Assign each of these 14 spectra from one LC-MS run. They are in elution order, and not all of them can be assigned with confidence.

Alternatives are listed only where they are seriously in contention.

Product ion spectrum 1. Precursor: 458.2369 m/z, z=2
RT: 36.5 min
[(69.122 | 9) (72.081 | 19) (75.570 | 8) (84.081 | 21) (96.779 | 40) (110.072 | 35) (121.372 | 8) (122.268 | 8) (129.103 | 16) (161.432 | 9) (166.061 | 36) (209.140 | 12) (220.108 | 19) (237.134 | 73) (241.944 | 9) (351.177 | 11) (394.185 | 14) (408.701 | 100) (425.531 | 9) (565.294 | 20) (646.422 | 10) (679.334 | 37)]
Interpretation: HVEQQFK
ID confidence: 0.55
Next best: none of these (confidence 0.45)
Peaks accounted for:
  72.081 imm(V)
  84.081 imm(K-NH3)
  110.072 imm(H)
  129.103 y(1)-H2O
  209.140 a(2)
  237.134 b(2)
  679.334 y(5)

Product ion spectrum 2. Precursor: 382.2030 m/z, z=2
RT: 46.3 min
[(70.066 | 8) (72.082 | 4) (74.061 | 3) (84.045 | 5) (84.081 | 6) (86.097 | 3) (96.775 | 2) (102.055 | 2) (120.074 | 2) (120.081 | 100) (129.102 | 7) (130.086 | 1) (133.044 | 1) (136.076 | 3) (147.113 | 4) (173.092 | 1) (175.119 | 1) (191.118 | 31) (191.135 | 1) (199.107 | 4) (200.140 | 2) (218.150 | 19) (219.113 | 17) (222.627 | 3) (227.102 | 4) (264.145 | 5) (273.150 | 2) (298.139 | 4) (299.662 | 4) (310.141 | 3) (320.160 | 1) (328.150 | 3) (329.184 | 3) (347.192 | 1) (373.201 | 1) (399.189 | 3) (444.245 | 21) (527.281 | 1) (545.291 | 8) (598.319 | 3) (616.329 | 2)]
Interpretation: FATPEAK
ID confidence: 0.99
Next best: none
Peaks accounted for:
  70.066 imm(P)
  74.061 imm(T)
  84.045 imm(E-H2O)
  84.081 imm(K-NH3)
  102.055 imm(E)
  120.081 imm(F)
  129.102 y(1)-H2O
  130.086 y(1)-NH3
  147.113 y(1)
  173.092 int AT
  191.118 a(2)
  199.107 int TP
  200.140 y(2)-H2O
  218.150 y(2)
  219.113 b(2)
  222.627 y(4)++
  227.102 int PE
  264.145 y(5)-H2O++
  273.150 y(5)++
  298.139 int PEA
  299.662 y(6)-H2O++
  310.141 int TPE-H2O
  320.160 b(3)
  328.150 int TPE
  329.184 y(3)-H2O
  347.192 y(3)
  373.201 precursor-H2O++
  399.189 int ATPE
  444.245 y(4)
  527.281 y(5)-H2O
  545.291 y(5)
  598.319 y(6)-H2O
  616.329 y(6)

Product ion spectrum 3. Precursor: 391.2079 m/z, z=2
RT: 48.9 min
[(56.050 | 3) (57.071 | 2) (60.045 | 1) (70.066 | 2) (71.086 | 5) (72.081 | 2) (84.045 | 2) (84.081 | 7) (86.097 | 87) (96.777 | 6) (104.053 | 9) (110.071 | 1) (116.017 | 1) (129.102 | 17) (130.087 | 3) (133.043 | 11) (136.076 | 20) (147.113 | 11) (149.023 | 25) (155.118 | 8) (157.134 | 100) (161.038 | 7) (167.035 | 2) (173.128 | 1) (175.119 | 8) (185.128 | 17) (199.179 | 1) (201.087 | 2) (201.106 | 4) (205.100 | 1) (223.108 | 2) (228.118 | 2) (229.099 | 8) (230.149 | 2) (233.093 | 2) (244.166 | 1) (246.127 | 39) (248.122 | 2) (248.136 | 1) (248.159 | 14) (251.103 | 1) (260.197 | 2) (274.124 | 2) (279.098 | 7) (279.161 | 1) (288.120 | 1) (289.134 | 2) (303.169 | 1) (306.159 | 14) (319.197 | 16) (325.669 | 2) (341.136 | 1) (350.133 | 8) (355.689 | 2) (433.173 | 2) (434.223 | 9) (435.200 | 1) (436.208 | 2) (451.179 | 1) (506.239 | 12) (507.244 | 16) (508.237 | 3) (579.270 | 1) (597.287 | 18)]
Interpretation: ALYDATK
ID confidence: 0.99
Next best: none
Taxon: Escherichia coli
Peaks accounted for:
  84.081 imm(K-NH3)
  86.097 imm(L/I)
  129.102 y(1)-H2O
  130.087 y(1)-NH3
  136.076 imm(Y)
  147.113 y(1)
  157.134 a(2)
  185.128 b(2)
  230.149 y(2)-H2O
  248.159 y(2)
  251.103 int YD-CO
  279.098 int YD
  288.120 int DAT
  319.197 y(3)
  350.133 int YDA
  355.689 y(6)++
  434.223 y(4)
  451.179 int YDAT
  597.287 y(5)

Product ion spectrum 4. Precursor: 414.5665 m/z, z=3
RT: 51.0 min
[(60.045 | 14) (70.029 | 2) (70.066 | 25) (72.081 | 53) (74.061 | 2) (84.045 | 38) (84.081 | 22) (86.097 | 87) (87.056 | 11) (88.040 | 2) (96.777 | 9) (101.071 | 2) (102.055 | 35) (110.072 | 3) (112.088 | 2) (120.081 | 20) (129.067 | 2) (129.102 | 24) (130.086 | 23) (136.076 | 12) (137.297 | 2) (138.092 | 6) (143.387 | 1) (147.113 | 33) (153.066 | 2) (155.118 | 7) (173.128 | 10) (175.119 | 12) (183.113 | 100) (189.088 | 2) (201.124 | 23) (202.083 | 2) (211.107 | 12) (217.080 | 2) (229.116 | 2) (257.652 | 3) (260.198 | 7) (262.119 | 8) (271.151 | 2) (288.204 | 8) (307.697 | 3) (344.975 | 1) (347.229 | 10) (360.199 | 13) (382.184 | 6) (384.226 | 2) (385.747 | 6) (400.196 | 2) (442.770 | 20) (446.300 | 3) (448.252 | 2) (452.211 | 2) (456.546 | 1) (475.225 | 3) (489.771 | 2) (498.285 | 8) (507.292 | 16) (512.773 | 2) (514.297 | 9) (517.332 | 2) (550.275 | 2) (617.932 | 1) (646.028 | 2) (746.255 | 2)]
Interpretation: EVENRPAVSLK
ID confidence: 0.99
Next best: none
Taxon: Escherichia coli
Peaks accounted for:
  60.045 imm(S)
  70.066 imm(P)
  72.081 imm(V)
  74.061 y(1)++
  84.045 imm(E-H2O)
  84.081 imm(K-NH3)
  86.097 imm(L/I)
  87.056 imm(N)
  102.055 a(1)
  112.088 imm(R-NH3)
  129.102 y(1)-H2O
  130.086 y(1)-NH3
  147.113 y(1)
  201.124 a(2)
  211.107 b(2)-H2O
  229.116 b(2)
  260.198 y(2)
  271.151 int NR
  307.697 y(6)++
  347.229 y(3)
  382.184 int ENR-H2O
  385.747 y(7)++
  400.196 int ENR
  442.770 y(8)++
  446.300 y(4)
  498.285 y(9)-H2O++
  507.292 y(9)++
  517.332 y(5)

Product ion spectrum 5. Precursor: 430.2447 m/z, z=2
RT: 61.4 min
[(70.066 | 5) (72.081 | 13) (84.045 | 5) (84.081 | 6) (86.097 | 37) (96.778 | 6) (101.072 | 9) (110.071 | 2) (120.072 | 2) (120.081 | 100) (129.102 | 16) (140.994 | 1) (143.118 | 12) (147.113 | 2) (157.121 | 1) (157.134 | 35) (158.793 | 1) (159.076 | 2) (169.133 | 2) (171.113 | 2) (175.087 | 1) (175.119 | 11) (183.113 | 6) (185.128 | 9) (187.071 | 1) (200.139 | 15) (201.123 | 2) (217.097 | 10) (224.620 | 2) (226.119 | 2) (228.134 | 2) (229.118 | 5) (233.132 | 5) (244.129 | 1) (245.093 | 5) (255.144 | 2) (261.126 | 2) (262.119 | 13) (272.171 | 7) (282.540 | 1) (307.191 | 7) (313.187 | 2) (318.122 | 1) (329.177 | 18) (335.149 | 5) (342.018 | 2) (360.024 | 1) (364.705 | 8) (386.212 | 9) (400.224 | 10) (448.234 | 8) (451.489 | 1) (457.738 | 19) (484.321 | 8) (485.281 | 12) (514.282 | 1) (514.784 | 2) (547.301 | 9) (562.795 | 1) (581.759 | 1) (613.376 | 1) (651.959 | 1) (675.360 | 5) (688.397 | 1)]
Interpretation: AIQVLC[Carbamidomethyl]R
ID confidence: 0.99
Next best: none
Taxon: Escherichia coli
Peaks accounted for:
  72.081 imm(V)
  84.045 imm(Q-NH3)
  86.097 imm(L/I)
  101.072 imm(Q)
  157.134 a(2)
  175.119 y(1)
  185.128 b(2)
  313.187 b(3)
  318.122 y(2)-NH3
  335.149 y(2)
  386.212 y(6)-NH3++
  448.234 y(3)
  547.301 y(4)
  675.360 y(5)

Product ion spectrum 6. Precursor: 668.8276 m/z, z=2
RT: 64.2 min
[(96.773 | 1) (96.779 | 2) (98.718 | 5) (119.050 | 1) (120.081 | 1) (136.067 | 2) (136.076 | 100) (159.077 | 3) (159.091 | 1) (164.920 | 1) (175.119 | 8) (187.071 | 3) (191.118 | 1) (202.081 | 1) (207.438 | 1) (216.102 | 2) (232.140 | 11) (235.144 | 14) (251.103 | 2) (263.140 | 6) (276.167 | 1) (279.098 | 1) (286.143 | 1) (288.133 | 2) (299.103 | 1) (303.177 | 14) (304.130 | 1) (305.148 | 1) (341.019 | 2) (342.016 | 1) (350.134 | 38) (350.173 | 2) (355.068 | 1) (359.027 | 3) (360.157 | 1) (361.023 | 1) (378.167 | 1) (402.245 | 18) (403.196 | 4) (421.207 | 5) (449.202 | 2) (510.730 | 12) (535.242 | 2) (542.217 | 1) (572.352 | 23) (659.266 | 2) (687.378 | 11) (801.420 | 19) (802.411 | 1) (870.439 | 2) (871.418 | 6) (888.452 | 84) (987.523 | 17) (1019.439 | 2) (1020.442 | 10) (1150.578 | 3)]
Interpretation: ADYVSNDGIVAGR
ID confidence: 0.99
Next best: none
Taxon: Escherichia coli
Peaks accounted for:
  136.076 imm(Y)
  159.077 a(2)
  175.119 y(1)
  187.071 b(2)
  202.081 int SN
  232.140 y(2)
  235.144 int YV-CO
  251.103 int DY-CO
  263.140 int YV
  279.098 int DY
  303.177 y(3)
  350.134 b(3)
  350.173 int YVS
  378.167 int DYV
  402.245 y(4)
  421.207 a(4)
  449.202 b(4)
  572.352 y(6)
  687.378 y(7)
  801.420 y(8)
  870.439 y(9)-H2O
  871.418 y(9)-NH3
  888.452 y(9)
  987.523 y(10)
  1150.578 y(11)

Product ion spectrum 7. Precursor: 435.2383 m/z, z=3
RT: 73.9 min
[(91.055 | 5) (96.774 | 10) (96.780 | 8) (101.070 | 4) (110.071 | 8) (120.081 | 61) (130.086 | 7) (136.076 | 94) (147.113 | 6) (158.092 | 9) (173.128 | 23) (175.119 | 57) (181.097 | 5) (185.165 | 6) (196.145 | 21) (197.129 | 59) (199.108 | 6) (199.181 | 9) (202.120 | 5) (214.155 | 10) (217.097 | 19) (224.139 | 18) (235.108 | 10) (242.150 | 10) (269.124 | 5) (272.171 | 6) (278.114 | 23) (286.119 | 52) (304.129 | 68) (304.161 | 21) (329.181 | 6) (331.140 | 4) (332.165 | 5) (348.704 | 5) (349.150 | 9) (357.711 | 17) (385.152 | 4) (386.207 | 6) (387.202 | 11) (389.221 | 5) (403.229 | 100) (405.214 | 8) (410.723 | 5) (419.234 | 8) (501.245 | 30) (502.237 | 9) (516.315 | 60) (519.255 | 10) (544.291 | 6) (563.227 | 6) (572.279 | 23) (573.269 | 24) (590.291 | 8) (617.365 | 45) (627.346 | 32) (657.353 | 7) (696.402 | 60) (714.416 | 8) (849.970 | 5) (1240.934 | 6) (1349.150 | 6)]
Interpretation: QLYNAPTIVER
ID confidence: 0.99
Next best: none
Taxon: Escherichia coli
Peaks accounted for:
  101.070 a(1)
  136.076 imm(Y)
  158.092 y(1)-NH3
  175.119 y(1)
  181.097 int PT-H2O
  199.108 int PT
  202.120 y(3)++
  214.155 a(2)
  224.139 b(2)-H2O
  242.150 b(2)
  278.114 int YN
  304.161 y(2)
  348.704 y(6)-H2O++
  349.150 int YNA
  357.711 y(6)++
  386.207 y(3)-NH3
  387.202 b(3)-H2O
  403.229 y(3)
  405.214 b(3)
  501.245 b(4)-H2O
  502.237 b(4)-NH3
  516.315 y(4)
  519.255 b(4)
  572.279 b(5)-H2O
  573.269 b(5)-NH3
  590.291 b(5)
  617.365 y(5)
  696.402 y(6)-H2O
  714.416 y(6)

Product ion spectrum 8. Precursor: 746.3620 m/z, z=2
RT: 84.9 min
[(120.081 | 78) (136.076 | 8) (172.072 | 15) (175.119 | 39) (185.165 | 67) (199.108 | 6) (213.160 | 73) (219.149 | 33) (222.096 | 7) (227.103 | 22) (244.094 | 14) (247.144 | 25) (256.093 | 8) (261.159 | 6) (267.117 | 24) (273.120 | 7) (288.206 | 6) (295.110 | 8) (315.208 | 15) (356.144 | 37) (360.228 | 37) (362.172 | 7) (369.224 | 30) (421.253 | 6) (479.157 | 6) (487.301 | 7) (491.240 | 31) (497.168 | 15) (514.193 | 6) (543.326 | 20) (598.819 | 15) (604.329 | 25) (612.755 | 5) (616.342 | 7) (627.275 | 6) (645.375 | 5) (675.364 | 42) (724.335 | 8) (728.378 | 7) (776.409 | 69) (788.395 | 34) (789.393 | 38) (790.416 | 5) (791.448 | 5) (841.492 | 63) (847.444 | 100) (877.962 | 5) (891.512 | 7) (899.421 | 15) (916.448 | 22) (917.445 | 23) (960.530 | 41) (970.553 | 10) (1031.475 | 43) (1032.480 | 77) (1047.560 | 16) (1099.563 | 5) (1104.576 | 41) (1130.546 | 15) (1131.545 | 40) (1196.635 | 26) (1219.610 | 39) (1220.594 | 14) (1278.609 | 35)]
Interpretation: NGTDGSLATAINAMR
ID confidence: 0.99
Next best: none
Taxon: Escherichia coli
Peaks accounted for:
  172.072 b(2)
  175.119 y(1)
  256.093 b(3)-NH3
  273.120 b(3)
  491.240 y(4)
  514.193 b(6)-H2O
  604.329 y(5)
  627.275 b(7)-H2O
  675.364 y(6)
  776.409 y(7)
  847.444 y(8)
  960.530 y(9)
  1047.560 y(10)
  1104.576 y(11)
  1219.610 y(12)
Likely interfering peptide: VLFVDQGDEQALR [z=2] - b(2) 213.160, b(3) 360.228, y(4) 487.301, y(5) 616.342, y(7) 788.395, y(8) 916.448, y(9) 1031.475, y(10) 1130.546

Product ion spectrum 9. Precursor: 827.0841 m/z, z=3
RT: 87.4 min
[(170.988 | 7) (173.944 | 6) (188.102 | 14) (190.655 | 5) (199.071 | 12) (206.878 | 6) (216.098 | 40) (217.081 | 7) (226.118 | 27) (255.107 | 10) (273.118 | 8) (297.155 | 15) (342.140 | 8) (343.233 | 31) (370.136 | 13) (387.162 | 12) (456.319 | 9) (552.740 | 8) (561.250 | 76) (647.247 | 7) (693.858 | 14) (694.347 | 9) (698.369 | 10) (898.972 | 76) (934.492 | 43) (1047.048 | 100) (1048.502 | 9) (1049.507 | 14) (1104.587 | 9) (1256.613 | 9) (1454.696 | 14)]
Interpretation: NTGNPQAPGTLIGASRDEDELPVK
ID confidence: 0.90
Next best: none
Taxon: Escherichia coli
Peaks accounted for:
  188.102 a(2)
  199.071 b(2)-NH3
  216.098 b(2)
  226.118 int PQ
  255.107 b(3)-H2O
  273.118 b(3)
  297.155 int PQA
  343.233 y(3)
  370.136 b(4)-NH3
  387.162 b(4)
  456.319 y(4)
  898.972 y(17)++
  934.492 y(18)++
  1047.048 y(20)++

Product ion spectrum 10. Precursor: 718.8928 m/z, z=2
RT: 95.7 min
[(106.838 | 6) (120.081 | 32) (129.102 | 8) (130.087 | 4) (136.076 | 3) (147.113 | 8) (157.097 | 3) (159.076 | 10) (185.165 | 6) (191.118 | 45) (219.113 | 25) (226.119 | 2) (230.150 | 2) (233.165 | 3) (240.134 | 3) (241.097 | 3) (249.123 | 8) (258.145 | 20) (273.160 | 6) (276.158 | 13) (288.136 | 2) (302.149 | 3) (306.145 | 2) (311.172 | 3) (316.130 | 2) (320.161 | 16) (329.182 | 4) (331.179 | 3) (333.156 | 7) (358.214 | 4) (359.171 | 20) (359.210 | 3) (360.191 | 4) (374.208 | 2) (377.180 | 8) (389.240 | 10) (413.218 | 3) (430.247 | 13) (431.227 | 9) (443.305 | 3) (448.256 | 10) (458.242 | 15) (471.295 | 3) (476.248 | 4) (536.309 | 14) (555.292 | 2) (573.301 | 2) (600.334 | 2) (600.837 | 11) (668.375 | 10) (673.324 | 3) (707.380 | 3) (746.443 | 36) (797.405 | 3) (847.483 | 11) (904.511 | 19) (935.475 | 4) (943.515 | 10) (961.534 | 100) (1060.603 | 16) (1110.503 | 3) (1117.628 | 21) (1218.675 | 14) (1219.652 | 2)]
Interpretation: AFTGVGGTPLFIEK
ID confidence: 0.99
Next best: none
Taxon: Escherichia coli
Peaks accounted for:
  120.081 imm(F)
  129.102 y(1)-H2O
  130.087 y(1)-NH3
  147.113 y(1)
  157.097 int GV
  159.076 int TG
  191.118 a(2)
  219.113 b(2)
  249.123 int FT
  258.145 y(2)-H2O
  276.158 y(2)
  288.136 int FTG-H2O
  302.149 b(3)-H2O
  306.145 int FTG
  320.161 b(3)
  358.214 int PLF
  359.171 b(4)-H2O
  377.180 b(4)
  389.240 y(3)
  448.256 a(5)
  458.242 b(5)-H2O
  471.295 int PLFI
  476.248 b(5)
  536.309 y(4)
  600.837 y(12)-H2O++
  673.324 b(8)-H2O
  746.443 y(6)
  847.483 y(7)
  904.511 y(8)
  943.515 y(9)-H2O
  961.534 y(9)
  1060.603 y(10)
  1117.628 y(11)
  1218.675 y(12)

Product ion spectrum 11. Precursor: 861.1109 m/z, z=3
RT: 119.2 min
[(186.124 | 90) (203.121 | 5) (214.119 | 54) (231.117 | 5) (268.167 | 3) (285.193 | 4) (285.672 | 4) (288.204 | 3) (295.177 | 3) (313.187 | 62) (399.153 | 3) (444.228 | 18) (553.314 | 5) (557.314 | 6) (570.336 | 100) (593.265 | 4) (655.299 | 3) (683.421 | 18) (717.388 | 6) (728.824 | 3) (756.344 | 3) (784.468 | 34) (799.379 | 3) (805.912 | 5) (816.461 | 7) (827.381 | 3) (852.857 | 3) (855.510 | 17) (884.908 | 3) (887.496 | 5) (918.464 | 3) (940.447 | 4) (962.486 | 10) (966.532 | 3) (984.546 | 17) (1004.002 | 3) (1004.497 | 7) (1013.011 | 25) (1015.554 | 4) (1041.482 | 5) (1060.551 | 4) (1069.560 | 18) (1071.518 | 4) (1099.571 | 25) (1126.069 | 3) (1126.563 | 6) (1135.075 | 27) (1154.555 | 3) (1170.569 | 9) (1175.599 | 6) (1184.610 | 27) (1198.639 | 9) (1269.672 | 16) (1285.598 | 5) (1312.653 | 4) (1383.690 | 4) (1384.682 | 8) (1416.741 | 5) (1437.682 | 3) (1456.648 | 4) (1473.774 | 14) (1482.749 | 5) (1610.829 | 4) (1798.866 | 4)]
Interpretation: NVVMITAQNHGFAVDEATLPANLR
ID confidence: 0.99
Next best: none
Taxon: Escherichia coli
Peaks accounted for:
  186.124 a(2)
  203.121 int VM-CO
  214.119 b(2)
  231.117 int VM
  285.193 a(3)
  285.672 y(5)++
  288.204 y(2)
  295.177 b(3)-H2O
  313.187 b(3)
  444.228 b(4)
  553.314 y(5)-NH3
  557.314 b(5)
  570.336 y(5)
  683.421 y(6)
  784.468 y(7)
  805.912 y(15)++
  855.510 y(8)
  918.464 y(17)-NH3++
  962.486 y(18)++
  966.532 y(9)-H2O
  984.546 y(9)
  1004.002 y(19)-H2O++
  1004.497 y(19)-NH3++
  1013.011 y(19)++
  1060.551 y(20)-H2O++
  1069.560 y(20)++
  1099.571 y(10)
  1126.069 y(21)-H2O++
  1126.563 y(21)-NH3++
  1135.075 y(21)++
  1175.599 y(22)-H2O++
  1184.610 y(22)++
  1198.639 y(11)
  1269.672 y(12)
  1312.653 b(12)
  1383.690 b(13)
  1416.741 y(13)
  1473.774 y(14)
  1482.749 b(14)
  1610.829 y(15)
Likely interfering peptide: ERQEQQEQEAAELQAVTAIAEGR [z=3] - y(7) 717.388, y(8) 816.461, y(9) 887.496, y(10) 1015.554

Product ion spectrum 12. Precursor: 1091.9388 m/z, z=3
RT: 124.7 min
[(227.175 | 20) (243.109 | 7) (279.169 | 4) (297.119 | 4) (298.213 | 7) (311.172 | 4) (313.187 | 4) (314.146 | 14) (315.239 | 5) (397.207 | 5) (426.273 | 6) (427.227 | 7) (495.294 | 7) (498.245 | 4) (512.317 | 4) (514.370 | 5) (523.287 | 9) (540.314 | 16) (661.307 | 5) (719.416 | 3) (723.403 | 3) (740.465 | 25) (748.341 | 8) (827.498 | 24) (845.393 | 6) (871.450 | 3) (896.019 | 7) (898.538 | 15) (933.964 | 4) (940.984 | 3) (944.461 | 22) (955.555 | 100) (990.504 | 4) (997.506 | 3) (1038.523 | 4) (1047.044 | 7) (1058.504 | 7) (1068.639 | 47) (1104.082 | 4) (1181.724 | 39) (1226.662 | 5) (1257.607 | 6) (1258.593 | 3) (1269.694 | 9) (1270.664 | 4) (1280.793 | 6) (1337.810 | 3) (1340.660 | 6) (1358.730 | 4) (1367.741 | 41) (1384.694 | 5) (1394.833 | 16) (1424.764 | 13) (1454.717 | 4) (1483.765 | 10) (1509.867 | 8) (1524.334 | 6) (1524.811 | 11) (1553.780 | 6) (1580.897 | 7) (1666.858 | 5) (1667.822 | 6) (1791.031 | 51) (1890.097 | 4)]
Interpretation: LIAQNPVSYNFHVPLADGGVLLGASPELLLR
ID confidence: 0.99
Next best: none
Taxon: Escherichia coli
Peaks accounted for:
  227.175 b(2)
  243.109 int QN
  298.213 b(3)
  311.172 int NPV
  313.187 int IAQ
  314.146 int AQN
  397.207 int PLAD
  426.273 b(4)
  427.227 int IAQN
  498.245 int NFHV
  512.317 a(5)
  514.370 y(4)
  523.287 b(5)-NH3
  540.314 b(5)
  740.465 y(6)
  827.498 y(7)
  896.019 y(18)++
  898.538 y(8)
  955.555 y(9)
  997.506 b(19)++
  1038.523 b(20)-NH3++
  1047.044 b(20)++
  1068.639 y(10)
  1181.724 y(11)
  1269.694 y(24)++
  1280.793 y(12)
  1337.810 y(13)
  1358.730 y(26)-H2O++
  1367.741 y(26)++
  1384.694 b(12)
  1394.833 y(14)
  1424.764 y(27)++
  1483.765 b(13)
  1509.867 y(15)
  1580.897 y(16)
  1791.031 y(18)
  1890.097 y(19)

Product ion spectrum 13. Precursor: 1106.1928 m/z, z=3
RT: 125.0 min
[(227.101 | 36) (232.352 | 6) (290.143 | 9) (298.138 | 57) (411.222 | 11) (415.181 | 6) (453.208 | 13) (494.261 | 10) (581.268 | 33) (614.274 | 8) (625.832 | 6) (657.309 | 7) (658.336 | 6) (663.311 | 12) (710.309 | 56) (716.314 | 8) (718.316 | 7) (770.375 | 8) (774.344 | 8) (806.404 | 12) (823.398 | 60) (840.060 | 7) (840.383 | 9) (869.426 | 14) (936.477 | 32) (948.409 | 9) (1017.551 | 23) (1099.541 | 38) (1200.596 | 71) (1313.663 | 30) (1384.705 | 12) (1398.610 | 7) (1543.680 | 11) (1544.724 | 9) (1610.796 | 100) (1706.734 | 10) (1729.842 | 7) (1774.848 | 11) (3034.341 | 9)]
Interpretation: IEDGINQVQC[Carbamidomethyl]SVAEYPEAITYLLEQYDR
ID confidence: 0.99
Next best: none
Taxon: Escherichia coli
Peaks accounted for:
  227.101 int PE
  290.143 y(2)
  298.138 int PEA
  411.222 int PEAI
  415.181 b(4)
  453.208 y(3)
  581.268 y(4)
  710.309 y(5)
  770.375 b(7)
  823.398 y(6)
  869.426 b(8)
  936.477 y(7)
  1099.541 y(8)
  1200.596 y(9)
  1313.663 y(10)
  1384.705 y(11)
  1543.680 b(14)
  1610.796 y(13)

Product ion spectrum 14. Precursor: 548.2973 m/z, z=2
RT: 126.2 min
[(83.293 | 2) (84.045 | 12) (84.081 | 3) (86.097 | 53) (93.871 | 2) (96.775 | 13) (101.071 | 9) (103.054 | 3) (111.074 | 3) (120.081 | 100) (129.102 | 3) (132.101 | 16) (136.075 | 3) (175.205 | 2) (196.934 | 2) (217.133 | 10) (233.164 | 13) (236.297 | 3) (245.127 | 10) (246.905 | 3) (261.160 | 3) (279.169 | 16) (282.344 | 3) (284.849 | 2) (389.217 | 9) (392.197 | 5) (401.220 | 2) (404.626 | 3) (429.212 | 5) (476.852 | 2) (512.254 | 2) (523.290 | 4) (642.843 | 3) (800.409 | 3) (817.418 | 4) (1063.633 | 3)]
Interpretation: LFQPSPFFL
ID confidence: 0.99
Next best: none
Taxon: Escherichia coli
Peaks accounted for:
  84.045 imm(Q-NH3)
  86.097 imm(L/I)
  101.071 imm(Q)
  120.081 imm(F)
  132.101 y(1)
  217.133 int PF-CO
  233.164 a(2)
  245.127 int PF
  261.160 b(2)
  279.169 y(2)
  389.217 b(3)
  392.197 int PFF
  429.212 int PSPF
  523.290 y(4)
  817.418 b(7)

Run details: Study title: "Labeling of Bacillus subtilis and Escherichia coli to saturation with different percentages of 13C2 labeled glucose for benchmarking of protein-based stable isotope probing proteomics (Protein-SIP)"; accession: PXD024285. The study covers Escherichia coli and Bacillus subtilis subsp. subtilis 6051-HGW. Conditions of this sample: strain: K12; material: cells; medium: M9 minimal medium with glucose; treatment: glucose-2-13C labeling; dose: 0% 13C2 glucose (natural abundance). The sample was digested using trypsin. Acquisition details: instrument Q Exactive Plus, fragmentation HCD.